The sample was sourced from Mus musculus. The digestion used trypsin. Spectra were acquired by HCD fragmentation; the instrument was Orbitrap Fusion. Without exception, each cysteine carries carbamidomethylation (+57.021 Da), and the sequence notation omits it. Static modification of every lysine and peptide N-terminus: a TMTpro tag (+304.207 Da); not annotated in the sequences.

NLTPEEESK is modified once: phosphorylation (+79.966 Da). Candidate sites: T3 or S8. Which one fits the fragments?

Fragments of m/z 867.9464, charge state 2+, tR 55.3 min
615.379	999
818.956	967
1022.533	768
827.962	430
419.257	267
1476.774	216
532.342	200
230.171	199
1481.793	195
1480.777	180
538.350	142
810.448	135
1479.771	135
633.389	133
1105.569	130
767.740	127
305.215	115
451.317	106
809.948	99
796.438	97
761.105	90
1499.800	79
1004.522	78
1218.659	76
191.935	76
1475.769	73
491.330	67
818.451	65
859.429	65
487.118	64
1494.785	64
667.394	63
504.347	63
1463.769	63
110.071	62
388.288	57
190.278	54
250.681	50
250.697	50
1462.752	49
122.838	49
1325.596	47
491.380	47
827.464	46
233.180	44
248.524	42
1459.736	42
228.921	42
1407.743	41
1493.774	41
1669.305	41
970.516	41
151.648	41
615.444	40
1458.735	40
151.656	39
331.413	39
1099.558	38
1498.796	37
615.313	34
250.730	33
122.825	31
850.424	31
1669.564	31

The site that agrees with y2 at 538.350, y4 at 796.438 and y6 at 1022.533 is T3 and not S8. T3 bears the modification, and the peptide is NLT(ph)PEEESK.

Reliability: secure
Fragment annotation: 451.317 = y1 | 538.350 = y2 | 667.394 = y3 | 796.438 = y4 | 1022.533 = y6 | 419.257 = b1 | 532.342 = b2 | 1004.522 = y6-H2O | 1105.569 = y7-H3PO4 | 1218.659 = y8-H3PO4 | 615.379 = b3-H3PO4 | 970.516 = b6-H3PO4 | 1099.558 = b7-H3PO4 | 504.347 = a2 | 818.956 = precursor-H3PO4++ | 859.429 = precursor-NH3++ | 305.215 = tag ion